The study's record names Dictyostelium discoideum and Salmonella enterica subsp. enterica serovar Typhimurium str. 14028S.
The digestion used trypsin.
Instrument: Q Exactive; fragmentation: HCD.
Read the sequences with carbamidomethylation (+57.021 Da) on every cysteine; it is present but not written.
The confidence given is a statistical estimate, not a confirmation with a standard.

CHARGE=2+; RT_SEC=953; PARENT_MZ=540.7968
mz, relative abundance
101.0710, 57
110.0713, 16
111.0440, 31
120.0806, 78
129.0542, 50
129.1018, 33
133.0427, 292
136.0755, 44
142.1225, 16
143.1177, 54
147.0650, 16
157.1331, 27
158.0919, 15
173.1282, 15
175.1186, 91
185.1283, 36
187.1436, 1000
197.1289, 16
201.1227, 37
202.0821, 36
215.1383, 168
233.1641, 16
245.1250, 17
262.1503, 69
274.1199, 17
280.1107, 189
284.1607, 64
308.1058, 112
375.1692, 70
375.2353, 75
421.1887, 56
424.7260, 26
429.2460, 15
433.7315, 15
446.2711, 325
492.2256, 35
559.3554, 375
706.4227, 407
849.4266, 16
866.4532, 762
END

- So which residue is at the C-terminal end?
  Arginine, i.e. R.

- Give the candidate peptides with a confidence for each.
    TLCFIALSR - confident

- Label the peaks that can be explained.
  120.0806 imm. F
133.0427 imm. C(cam)
157.1331 internal-IA-28
158.0919 y1-17
173.1282 internal-LS-28
175.1186 y1
185.1283 internal-IA
187.1436 a2
197.1289 b2-18
201.1227 internal-LS
215.1383 b2
245.1250 y2-17
262.1503 y2
274.1199 internal-LC
280.1107 internal-CF-28
308.1058 internal-CF
375.1692 b3
375.2353 y3
421.1887 internal-LCF
424.7260 y7-18^2
429.2460 y4-17
433.7315 y7^2
446.2711 y4
492.2256 internal-CFIA
559.3554 y5
706.4227 y6
849.4266 y7-17
866.4532 y7

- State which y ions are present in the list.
  y1, y2, y3, y4, y5, y6 and y7.

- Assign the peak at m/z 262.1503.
  The peak at m/z 262.1503 comes from y2, that is, the last 2 residues (SR), charge 1+.

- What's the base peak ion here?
  The identity of the m/z 187.1436 peak is a2: the first 2 residues (TL), charge 1+, minus CO.

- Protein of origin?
  NACHT domain-containing protein (DDB_G0293032, Q54CE3, Dictyostelium discoideum), residues 664 to 672.